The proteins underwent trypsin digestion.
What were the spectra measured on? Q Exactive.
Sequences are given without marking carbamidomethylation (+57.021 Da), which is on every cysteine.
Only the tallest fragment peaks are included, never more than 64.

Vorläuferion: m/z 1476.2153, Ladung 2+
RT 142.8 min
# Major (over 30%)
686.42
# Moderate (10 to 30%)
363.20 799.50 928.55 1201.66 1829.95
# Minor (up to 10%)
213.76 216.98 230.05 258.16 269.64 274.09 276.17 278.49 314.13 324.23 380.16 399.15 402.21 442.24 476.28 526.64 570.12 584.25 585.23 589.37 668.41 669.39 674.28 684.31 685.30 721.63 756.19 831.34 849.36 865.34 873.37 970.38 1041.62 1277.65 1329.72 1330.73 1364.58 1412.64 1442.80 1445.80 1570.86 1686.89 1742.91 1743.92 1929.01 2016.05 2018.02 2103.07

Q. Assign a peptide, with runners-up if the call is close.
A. VSGWGNTM[Oxidation]SSVSGDQLQCLEIPILSTR - very strong, 99%

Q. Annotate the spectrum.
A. {"686.42": "y6", "799.50": "y7", "1829.95": "y16", "1201.66": "y10", "363.20": "y3", "928.55": "y8", "476.28": "y4", "1330.73": "y11 13C", "1329.72": "y11", "1743.92": "y15 13C", "1041.62": "y9", "1570.86": "y13", "1442.80": "y12", "1742.91": "y15", "1929.01": "y17", "2103.07": "y19", "2016.05": "y18", "276.17": "y2", "589.37": "y5", "669.39": "y6-NH3", "831.34": "b8-H2O", "668.41": "y6-H2O", "324.23": "internal IPI", "849.36": "b8", "684.31": "b7-H2O", "584.25": "b6-NH3", "685.30": "b7-NH3", "258.16": "y2-H2O"}

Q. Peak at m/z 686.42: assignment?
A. mz=686.42; ion=y6; description=the last 6 residues (PILSTR), charge 1+